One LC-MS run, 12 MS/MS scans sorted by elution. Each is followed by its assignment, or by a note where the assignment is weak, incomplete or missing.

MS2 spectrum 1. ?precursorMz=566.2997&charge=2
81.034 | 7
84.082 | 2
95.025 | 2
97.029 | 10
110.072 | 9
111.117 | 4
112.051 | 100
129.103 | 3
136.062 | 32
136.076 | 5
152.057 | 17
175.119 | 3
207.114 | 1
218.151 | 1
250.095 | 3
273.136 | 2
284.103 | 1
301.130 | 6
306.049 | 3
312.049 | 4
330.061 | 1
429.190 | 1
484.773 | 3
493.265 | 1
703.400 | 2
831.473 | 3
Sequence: YHQLDATRK (confidence 0.70)
Interpreted peaks: y6 at 703.400 | y7 at 831.473 | y8^2 at 484.773 | b2 at 301.130 | b3 at 429.190 | y1-H2O at 129.103 | a2 at 273.136 | imm K-NH3 at 84.082 | imm H at 110.072 | imm Y at 136.076

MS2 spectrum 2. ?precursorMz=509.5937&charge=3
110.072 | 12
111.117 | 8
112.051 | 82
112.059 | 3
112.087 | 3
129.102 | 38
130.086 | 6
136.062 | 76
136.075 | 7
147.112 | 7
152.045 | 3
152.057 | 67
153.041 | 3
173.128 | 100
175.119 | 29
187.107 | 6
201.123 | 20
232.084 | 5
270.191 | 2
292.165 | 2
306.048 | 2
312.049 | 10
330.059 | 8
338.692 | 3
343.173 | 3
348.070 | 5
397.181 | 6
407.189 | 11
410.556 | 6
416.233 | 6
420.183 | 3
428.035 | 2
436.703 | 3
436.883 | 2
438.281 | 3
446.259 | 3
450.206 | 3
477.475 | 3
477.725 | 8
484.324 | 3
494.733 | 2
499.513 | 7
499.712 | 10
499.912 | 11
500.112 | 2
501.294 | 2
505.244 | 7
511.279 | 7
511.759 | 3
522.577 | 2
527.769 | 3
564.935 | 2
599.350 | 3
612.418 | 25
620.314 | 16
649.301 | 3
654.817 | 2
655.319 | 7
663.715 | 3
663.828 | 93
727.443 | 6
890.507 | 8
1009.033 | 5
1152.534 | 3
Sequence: SLSGQTHLREQDR (confidence 0.50)
Interpreted peaks: y1 at 175.119 | y8^2 at 527.769 | y10^2 at 620.314 | y11^2 at 663.828 | b2 at 201.123 | y5-H2O^2 at 343.173 | y11-H2O^2 at 654.817 | y11-NH3^2 at 655.319 | a2 at 173.128 | imm H at 110.072 | imm R-NH3 at 112.087

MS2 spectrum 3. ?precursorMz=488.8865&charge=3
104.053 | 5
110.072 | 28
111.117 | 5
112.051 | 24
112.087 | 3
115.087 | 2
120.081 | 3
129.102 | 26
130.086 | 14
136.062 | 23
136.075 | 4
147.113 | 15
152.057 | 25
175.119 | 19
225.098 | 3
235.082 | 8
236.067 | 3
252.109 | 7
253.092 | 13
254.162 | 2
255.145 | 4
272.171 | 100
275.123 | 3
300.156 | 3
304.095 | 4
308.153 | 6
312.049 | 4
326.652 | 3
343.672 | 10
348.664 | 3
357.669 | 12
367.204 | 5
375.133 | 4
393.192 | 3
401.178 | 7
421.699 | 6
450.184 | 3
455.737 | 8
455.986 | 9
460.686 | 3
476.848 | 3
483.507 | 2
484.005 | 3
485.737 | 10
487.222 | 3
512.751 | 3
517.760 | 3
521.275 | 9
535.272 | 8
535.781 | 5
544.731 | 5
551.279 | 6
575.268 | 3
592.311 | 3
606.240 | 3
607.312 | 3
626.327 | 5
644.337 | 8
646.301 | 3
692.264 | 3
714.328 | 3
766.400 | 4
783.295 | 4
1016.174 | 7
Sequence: not identified

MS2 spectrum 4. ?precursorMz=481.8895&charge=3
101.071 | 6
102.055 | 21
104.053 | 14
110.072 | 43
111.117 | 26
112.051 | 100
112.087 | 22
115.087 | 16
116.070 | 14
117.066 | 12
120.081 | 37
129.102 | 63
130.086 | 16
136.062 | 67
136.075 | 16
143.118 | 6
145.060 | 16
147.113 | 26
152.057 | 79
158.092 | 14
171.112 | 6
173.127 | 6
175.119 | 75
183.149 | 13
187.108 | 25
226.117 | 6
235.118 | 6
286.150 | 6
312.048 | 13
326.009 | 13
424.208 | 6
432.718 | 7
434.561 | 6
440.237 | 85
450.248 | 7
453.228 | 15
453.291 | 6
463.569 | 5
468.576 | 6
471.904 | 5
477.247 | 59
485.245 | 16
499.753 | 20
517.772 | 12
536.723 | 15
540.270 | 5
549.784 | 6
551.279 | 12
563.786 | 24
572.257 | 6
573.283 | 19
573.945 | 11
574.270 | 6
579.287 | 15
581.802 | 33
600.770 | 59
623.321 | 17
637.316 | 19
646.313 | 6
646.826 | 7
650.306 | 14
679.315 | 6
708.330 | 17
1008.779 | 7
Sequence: no reliable match

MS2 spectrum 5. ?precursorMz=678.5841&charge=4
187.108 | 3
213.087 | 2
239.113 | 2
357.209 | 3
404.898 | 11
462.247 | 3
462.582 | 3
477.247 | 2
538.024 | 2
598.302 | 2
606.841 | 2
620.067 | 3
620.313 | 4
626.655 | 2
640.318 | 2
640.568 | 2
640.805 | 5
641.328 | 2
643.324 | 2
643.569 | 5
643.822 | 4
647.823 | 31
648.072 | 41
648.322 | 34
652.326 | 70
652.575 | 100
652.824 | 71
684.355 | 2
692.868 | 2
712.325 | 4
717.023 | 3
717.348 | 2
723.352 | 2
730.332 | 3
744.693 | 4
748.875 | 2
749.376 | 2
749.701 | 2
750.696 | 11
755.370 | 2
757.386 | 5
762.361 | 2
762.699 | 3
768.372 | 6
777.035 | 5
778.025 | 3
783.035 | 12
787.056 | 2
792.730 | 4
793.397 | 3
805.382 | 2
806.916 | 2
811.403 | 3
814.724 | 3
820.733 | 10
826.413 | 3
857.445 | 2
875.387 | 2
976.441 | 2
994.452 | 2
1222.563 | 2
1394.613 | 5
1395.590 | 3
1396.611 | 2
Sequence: no confident match

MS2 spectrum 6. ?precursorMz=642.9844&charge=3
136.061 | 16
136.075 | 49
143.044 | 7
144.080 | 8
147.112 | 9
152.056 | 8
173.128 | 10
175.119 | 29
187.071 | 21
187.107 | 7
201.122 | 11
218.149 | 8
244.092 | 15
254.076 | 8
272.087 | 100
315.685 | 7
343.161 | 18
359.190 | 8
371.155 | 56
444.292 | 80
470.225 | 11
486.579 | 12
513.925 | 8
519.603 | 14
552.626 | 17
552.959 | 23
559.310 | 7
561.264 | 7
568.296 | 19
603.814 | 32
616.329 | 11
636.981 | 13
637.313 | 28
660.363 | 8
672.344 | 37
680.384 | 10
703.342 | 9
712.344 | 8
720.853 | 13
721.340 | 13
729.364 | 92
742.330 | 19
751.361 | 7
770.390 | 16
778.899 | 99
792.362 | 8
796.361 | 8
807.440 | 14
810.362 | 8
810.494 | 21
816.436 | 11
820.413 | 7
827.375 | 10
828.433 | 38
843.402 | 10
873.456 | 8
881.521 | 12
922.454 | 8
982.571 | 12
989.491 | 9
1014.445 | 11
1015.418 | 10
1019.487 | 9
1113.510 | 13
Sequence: unassigned

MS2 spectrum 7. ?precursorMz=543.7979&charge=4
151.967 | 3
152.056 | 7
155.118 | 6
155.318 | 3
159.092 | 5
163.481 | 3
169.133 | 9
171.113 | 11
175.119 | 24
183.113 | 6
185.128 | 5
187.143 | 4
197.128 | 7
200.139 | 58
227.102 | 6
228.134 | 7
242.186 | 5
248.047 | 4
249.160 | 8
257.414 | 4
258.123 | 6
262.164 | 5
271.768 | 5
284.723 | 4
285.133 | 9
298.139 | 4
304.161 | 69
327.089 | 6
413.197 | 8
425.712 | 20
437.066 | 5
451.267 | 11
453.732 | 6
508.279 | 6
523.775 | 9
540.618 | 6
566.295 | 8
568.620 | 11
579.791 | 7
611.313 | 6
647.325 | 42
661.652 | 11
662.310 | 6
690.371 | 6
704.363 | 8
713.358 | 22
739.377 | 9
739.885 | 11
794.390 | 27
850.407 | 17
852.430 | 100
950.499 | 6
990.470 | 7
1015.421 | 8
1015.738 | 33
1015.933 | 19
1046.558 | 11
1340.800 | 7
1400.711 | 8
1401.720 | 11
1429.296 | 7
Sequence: NIIKPEALYDRVVEIDER (confidence 0.90)
Interpreted peaks: y1 at 175.119 | y2 at 304.161 | y8^2 at 508.279 | y10^2 at 647.325 | y12^2 at 739.377 | y14^2 at 852.430 | y14^3 at 568.620 | y15^3 at 611.313 | b2 at 228.134 | y4-NH3^2 at 258.123 | a2 at 200.139 | int(AL) at 185.128 | int(PE) at 227.102 | int(IK) at 242.186 | int(PEA) at 298.139 | y12^2+i at 739.885

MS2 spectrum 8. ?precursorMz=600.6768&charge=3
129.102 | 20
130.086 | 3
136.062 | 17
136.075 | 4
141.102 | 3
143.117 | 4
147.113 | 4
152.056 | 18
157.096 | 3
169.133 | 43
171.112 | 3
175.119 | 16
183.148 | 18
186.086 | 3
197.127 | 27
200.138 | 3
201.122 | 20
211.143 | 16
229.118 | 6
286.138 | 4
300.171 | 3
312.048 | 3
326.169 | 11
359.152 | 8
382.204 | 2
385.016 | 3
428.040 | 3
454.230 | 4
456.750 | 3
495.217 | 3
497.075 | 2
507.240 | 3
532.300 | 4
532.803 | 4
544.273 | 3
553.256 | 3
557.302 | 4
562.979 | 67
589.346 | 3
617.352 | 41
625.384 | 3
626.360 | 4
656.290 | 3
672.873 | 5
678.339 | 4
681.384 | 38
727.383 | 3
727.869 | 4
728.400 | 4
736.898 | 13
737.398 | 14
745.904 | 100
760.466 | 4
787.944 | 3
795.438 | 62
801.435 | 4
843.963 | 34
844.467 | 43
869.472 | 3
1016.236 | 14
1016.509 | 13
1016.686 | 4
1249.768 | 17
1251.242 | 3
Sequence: IPVEQGLATFTALQRR (confidence 0.90)
Interpreted peaks: y1 at 175.119 | y9^2 at 532.300 | y11^2 at 617.352 | y12^2 at 681.384 | y13^2 at 745.904 | y14^2 at 795.438 | y15^2 at 843.963 | y15^3 at 562.979 | b2 at 211.143 | y12-NH3^2 at 672.873 | y13-H2O^2 at 736.898 | y13-NH3^2 at 737.398 | a2 at 183.148 | int(GL-CO) at 143.117 | int(PV-CO) at 169.133 | int(GL) at 171.112 | int(QG) at 186.086 | int(PV) at 197.127 | int(VE-CO) at 201.122 | int(VE) at 229.118 | int(PVE) at 326.169 | int(PVEQ) at 454.230 | y9^2+i at 532.803 | y15^2+i at 844.467

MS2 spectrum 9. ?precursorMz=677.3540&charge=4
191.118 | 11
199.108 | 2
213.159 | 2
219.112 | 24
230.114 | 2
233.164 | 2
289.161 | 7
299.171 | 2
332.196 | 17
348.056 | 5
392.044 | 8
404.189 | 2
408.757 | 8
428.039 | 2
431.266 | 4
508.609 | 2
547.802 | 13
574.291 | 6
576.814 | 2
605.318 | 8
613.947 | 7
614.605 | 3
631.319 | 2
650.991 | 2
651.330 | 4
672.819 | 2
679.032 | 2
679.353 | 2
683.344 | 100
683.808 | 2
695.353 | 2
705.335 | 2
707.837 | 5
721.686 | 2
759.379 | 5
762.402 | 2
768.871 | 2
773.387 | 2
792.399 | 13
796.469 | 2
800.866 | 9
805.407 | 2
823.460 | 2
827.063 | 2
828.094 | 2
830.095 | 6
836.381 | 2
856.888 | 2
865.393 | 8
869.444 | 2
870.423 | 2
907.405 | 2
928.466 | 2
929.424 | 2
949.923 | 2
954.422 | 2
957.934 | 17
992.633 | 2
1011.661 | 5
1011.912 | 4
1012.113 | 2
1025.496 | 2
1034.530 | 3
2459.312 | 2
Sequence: AFIVIDPPFERPDDYDRIVATTR (confidence 0.90)
Interpreted peaks: y7^2 at 408.757 | y9^2 at 547.802 | y10^2 at 605.318 | y16^3 at 650.991 | y17^3 at 683.344 | y18^3 at 721.686 | y19^3 at 759.379 | y20^3 at 792.399 | y21^3 at 830.095 | b2 at 219.112 | b3 at 332.196 | b4 at 431.266 | a2 at 191.118 | int(IV) at 213.159
Likely co-fragmented peptide: IGQEGEGFRFAMMGLDGGR, 3+, precursor 676.65. Ions: y3 at 289.161 | b3 at 299.171 | y4 at 404.189 | y6 at 574.291 | y7 at 705.335 | y9 at 907.405

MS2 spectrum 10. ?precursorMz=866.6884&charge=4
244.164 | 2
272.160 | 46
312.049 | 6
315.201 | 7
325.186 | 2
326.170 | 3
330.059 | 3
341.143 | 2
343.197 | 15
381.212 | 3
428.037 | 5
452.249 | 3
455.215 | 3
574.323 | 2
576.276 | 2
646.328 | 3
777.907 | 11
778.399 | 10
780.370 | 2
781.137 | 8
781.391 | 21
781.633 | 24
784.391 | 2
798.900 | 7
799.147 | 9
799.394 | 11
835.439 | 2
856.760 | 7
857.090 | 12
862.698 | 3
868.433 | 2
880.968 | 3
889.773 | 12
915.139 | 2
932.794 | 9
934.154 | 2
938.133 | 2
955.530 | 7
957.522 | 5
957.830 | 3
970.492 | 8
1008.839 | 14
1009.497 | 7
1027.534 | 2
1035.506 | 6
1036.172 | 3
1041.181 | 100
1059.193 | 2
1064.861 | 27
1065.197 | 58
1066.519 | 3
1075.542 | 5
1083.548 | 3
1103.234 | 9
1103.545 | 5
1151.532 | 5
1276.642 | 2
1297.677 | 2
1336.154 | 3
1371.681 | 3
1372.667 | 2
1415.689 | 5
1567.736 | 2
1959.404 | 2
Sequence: TGIAPDLEVAQTRDQAQDIANRVWFSEASFK (confidence 0.90)
Interpreted peaks: y3 at 381.212 | y4 at 452.249 | y13^2 at 777.907 | y22^3 at 856.760 | y23^3 at 889.773 | y25^3 at 970.492 | y26^3 at 1008.839 | y27^3 at 1041.181 | y28^3 at 1064.861 | y28^4 at 798.900 | b3 at 272.160 | b4 at 343.197 | b25^3 at 932.794 | b4-H2O at 325.186 | a3 at 244.164 | a4 at 315.201 | int(PDL) at 326.170 | int(PDLE) at 455.215 | y28^4+i at 799.147 | y28^4+2i at 799.394 | y22^3+i at 857.090 | y28^3+i at 1065.197

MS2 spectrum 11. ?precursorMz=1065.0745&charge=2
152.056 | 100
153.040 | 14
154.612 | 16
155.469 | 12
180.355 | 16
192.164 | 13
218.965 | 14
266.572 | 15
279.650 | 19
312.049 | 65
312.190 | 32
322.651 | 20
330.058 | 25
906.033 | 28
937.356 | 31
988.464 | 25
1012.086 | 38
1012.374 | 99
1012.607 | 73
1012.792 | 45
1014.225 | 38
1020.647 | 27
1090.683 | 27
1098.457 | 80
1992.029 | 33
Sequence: unknown

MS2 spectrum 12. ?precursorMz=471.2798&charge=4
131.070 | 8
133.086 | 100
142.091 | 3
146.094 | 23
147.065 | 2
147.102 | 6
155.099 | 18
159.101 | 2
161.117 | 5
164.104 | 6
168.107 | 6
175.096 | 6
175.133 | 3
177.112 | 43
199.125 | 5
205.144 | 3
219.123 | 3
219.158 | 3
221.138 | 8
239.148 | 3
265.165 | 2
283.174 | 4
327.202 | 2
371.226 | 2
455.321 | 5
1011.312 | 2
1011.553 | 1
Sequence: no peptide assigned

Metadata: The sample derives from Caulobacter vibrioides NA1000. The study examines three hipBA toxin-antitoxin modules in Caulobacter crescentus and their role in antibiotic persistence and phosphorylation of aminoacyl-tRNA synthetases. These runs are an initial phosphoproteome of unstressed wild-type NA1000 in exponential growth, analysed as strong cation exchange fractions enriched for phosphopeptides. Conditions of this sample: strain: NA1000; material: cells; genotype: wild type; time: exponential phase; medium: PYE; extract: SCX fraction, IMAC phosphopeptide enrichment. Digestion was done with trypsin. MS2 spectra: HCD, acquired on Q Exactive.